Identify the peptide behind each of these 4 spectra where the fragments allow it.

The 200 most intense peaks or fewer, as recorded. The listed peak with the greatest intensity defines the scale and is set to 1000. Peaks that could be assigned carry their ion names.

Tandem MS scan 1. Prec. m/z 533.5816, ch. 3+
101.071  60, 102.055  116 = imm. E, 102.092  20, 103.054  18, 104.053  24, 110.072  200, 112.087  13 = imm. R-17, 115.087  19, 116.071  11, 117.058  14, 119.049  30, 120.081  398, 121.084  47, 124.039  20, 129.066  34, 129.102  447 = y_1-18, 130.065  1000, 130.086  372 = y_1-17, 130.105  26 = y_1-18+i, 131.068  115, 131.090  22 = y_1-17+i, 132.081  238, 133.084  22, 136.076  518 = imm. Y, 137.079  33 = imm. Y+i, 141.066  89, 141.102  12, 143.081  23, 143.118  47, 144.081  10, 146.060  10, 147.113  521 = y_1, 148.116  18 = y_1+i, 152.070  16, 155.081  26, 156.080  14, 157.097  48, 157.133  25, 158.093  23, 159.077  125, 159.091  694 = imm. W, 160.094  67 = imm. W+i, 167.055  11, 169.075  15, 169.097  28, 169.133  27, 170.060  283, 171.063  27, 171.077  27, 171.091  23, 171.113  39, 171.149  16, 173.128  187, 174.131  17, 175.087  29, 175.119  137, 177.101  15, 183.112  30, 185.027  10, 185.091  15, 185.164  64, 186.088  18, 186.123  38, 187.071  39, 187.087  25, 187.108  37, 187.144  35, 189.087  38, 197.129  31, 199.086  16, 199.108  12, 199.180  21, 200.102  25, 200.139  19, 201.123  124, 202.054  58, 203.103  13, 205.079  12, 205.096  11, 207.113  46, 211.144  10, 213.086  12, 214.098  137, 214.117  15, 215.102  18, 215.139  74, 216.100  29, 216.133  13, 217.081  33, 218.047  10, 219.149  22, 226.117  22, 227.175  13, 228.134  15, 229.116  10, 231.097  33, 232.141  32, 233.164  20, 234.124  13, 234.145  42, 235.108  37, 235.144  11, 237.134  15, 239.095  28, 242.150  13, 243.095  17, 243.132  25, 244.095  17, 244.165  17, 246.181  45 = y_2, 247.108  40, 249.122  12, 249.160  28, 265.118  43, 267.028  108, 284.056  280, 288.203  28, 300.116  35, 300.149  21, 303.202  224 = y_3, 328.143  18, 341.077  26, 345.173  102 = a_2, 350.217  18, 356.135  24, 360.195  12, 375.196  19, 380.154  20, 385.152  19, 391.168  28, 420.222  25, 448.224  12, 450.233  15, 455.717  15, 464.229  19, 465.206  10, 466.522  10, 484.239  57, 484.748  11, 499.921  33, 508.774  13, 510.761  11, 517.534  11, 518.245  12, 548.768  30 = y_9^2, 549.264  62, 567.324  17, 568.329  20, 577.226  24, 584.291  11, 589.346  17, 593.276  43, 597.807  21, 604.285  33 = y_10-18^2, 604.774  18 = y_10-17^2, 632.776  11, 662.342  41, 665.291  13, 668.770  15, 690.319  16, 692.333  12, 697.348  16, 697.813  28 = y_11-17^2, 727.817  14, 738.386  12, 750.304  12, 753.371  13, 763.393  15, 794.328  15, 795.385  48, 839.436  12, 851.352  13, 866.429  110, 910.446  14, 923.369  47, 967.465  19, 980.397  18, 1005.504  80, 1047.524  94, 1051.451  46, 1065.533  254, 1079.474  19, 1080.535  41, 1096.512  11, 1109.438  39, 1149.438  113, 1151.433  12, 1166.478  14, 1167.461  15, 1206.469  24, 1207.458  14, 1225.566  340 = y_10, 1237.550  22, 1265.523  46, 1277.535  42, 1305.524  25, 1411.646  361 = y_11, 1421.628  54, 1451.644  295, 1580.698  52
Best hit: WWEEERYTDGVK via the M+1 peak
Probability correct: 0.99
Elemental formula: C73H100N18O23; Source protein: DNA topoisomerase I (top1a, Q1ED17); Location: 198-209; Observed mass: 1597.723 Da (M+1 peak)

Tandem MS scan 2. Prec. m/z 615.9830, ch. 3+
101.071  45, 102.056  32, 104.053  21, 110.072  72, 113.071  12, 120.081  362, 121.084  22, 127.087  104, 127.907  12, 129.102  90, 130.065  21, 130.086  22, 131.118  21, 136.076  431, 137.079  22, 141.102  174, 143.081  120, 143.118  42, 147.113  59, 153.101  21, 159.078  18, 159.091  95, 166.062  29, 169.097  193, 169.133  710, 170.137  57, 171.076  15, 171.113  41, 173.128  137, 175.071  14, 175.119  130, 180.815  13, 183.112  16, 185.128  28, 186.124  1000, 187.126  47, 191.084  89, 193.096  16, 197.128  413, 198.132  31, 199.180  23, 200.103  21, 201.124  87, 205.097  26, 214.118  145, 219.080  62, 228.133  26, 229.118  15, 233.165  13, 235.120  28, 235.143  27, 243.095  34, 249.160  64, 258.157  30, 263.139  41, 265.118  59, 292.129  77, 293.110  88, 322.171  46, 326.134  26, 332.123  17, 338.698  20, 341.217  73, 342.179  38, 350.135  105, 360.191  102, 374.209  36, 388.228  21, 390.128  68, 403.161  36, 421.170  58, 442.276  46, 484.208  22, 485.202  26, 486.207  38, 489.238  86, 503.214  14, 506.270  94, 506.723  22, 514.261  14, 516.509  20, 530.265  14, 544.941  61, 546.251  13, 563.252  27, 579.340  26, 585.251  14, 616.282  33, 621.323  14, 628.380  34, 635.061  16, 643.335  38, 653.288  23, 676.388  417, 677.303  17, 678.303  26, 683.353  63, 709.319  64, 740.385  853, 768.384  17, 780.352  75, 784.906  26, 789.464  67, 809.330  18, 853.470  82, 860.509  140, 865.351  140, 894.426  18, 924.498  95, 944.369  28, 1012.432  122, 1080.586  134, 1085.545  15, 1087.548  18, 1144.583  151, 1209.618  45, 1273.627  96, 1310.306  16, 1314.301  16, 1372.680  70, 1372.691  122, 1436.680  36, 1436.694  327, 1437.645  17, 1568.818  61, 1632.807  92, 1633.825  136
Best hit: unknown
Observed mass: 1844.927 Da

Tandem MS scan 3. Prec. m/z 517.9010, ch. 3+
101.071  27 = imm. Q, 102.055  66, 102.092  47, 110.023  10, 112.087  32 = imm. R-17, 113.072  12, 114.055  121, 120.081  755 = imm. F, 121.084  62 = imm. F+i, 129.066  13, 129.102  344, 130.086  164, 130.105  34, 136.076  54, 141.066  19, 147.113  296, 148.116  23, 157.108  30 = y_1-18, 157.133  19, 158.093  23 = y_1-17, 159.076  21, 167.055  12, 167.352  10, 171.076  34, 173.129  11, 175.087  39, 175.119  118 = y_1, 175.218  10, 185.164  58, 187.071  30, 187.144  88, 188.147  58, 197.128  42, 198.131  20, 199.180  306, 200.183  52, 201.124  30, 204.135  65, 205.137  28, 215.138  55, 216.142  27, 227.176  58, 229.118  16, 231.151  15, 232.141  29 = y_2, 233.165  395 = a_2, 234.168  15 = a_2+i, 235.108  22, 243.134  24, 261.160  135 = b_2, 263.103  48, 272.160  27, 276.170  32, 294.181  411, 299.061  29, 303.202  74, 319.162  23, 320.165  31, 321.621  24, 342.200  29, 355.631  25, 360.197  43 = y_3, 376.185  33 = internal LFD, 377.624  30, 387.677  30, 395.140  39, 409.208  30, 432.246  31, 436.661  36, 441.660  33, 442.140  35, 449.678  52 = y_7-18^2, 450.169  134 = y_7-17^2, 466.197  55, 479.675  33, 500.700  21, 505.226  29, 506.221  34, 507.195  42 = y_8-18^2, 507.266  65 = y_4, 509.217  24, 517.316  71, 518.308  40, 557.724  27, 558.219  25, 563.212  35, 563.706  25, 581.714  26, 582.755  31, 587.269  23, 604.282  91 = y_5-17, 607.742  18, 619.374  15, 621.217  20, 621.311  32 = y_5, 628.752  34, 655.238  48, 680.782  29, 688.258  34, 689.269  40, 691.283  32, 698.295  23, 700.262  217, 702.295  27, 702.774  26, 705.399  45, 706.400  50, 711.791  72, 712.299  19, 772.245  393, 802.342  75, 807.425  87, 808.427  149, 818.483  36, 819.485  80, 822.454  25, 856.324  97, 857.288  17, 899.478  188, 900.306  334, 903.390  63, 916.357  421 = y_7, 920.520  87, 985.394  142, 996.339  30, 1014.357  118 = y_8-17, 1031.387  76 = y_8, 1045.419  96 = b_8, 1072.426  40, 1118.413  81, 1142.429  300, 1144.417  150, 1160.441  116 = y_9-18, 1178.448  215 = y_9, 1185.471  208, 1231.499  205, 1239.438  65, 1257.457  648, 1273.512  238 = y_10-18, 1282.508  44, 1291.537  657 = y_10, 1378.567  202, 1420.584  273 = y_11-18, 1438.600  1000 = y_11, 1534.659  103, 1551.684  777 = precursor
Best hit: IFLFDQENFQGR plus a calcium ion in place of two protons (+37.947 Da), site not determined
Probability correct: 0.90
Source protein: Beta-crystallin B1 (crybb1, Q6DGZ8); Location: 43-54; Observed mass: 1550.681 Da

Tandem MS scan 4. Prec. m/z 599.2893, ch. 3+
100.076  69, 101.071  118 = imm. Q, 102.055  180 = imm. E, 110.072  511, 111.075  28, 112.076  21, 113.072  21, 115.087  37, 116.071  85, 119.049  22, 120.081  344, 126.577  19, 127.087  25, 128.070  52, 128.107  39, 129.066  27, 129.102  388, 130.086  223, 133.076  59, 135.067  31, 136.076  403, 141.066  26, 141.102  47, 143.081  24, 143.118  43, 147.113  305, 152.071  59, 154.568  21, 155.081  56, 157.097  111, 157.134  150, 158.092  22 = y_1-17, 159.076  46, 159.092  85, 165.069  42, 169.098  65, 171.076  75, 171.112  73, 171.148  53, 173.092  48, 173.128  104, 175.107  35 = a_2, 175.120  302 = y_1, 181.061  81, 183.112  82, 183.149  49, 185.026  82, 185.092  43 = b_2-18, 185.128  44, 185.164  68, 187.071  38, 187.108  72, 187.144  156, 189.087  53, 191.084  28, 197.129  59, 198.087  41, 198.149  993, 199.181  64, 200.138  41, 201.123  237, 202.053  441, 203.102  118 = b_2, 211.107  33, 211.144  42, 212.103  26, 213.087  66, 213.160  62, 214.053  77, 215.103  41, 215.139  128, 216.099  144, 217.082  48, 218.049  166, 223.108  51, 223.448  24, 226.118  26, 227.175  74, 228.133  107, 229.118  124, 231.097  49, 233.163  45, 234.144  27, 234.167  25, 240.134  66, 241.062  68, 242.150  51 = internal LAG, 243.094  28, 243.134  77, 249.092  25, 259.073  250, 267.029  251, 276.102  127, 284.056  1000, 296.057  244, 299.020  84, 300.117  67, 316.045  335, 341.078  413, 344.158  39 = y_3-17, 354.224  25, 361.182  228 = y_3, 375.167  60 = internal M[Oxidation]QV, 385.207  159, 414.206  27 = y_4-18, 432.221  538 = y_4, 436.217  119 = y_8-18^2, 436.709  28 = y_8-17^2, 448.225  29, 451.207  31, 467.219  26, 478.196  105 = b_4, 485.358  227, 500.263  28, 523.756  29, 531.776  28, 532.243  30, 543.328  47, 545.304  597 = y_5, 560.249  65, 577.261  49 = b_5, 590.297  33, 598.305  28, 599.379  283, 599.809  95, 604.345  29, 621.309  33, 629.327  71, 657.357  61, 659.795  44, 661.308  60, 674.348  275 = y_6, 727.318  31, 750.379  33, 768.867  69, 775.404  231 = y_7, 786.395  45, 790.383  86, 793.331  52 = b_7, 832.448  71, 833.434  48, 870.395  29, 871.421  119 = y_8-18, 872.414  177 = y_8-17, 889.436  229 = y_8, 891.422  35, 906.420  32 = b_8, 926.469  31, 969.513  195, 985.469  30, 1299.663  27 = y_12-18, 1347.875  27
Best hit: TTM[Oxidation]QVDTLNTELAGER via the M+1 peak
Probability correct: 0.99
Elemental formula: C72H123N21O30S; Source protein: Myosin-10 isoform X1 (myh10, A0A8M3BA62); Location: 1803-1818; Observed mass: 1794.846 Da (M+1 peak)

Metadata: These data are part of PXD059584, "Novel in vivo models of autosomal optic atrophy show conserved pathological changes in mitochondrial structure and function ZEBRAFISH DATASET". This one is from Danio rerio. The study tests how loss of Opa1, the gene behind autosomal optic atrophy, affects mitochondrial proteins in vivo, using zebrafish opa1 crispant larvae. Heads of opa1 crispant and buffer-injected control larvae at about 123 hours post fertilisation were compared by label-free proteomics. Proteolysis was carried out with trypsin. The data come from Q Exactive. Note that fragments of known charge are reported as if singly charged.